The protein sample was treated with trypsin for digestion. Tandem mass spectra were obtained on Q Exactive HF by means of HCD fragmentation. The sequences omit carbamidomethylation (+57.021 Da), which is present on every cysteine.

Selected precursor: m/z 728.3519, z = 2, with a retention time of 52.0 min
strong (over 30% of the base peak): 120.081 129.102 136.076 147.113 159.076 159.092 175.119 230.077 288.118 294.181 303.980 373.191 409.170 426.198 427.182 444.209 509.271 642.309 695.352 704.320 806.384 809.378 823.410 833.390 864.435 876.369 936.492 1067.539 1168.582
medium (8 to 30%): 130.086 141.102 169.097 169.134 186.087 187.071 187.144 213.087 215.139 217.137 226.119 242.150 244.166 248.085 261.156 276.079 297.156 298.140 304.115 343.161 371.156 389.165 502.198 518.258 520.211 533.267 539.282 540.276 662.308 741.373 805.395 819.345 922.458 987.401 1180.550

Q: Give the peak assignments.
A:
- 147.113: y1
- 294.181: y2
- 509.271: y4
- 695.352: y5
- 823.410: y6
- 936.492: y7
- 1067.539: y8
- 1168.582: y9
- 159.076: b2
- 288.118: b3
- 389.165: b4
- 520.211: b5
- 129.102: y1-18
- 130.086: y1-17
- 805.395: y6-18
- 806.384: y6-17
- 371.156: b4-18
- 502.198: b5-18
- 373.191: internal MIQ
- 120.081: imm F
- 159.092: imm W

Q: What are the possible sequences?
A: TGETMIQWSQFK - 99%
Likely interfering peptide: GHPDLQGQPAEEIFESVGDR, 3+, precursor 727.68. Ions: y1 175.119, y5 533.267, y6 662.308, y7 809.378, b8 833.390, y8 922.458, y10 1180.550